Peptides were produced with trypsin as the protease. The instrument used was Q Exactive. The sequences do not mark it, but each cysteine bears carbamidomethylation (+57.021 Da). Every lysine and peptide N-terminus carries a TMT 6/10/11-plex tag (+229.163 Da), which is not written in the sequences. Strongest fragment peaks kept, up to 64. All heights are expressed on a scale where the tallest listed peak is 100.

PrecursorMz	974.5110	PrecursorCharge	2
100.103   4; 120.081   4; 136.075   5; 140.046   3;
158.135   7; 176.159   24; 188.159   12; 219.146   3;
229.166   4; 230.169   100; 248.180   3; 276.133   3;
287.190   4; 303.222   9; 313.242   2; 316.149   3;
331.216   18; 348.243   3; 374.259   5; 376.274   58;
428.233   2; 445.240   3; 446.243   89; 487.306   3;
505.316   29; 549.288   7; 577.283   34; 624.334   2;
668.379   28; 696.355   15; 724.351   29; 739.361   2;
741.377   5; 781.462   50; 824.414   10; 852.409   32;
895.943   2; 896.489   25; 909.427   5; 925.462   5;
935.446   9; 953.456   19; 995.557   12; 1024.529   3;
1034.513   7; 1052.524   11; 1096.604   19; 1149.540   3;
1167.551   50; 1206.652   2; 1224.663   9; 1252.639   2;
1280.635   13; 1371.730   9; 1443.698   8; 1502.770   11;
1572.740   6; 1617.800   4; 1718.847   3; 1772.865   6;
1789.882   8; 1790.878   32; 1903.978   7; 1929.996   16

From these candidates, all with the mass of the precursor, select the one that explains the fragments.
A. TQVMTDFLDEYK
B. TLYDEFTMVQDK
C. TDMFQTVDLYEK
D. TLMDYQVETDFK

Answer C: TDMFQTVDLYEK.

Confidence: confident, 99%
Interpreted peaks: imm F at 120.08, imm Y at 136.08, cleaved tag at 230.17, internal-FQ at 276.13, a(1) at 303.22, internal-TVD at 316.15, b(1) at 331.22, y(1) at 376.27, b(2)-H2O at 428.23, b(2) at 446.24, y(2)-H2O at 487.31, y(2) at 505.32, a(3) at 549.29, b(3) at 577.28, y(3) at 668.38, a(4) at 696.36, b(4) at 724.35, y(4) at 781.46, a(5) at 824.41, b(5) at 852.41, y(5) at 896.49, a(6) at 925.46, b(6)-H2O at 935.45, b(6) at 953.46, y(6) at 995.56, a(7) at 1024.53, b(7)-H2O at 1034.51, b(7) at 1052.52, y(7) at 1096.60, b(8)-H2O at 1149.54, b(8) at 1167.55, y(8)-H2O at 1206.65, y(8) at 1224.66, a(9) at 1252.64, b(9) at 1280.64, y(9) at 1371.73, b(10) at 1443.70, y(10) at 1502.77, b(11) at 1572.74, y(11) at 1617.80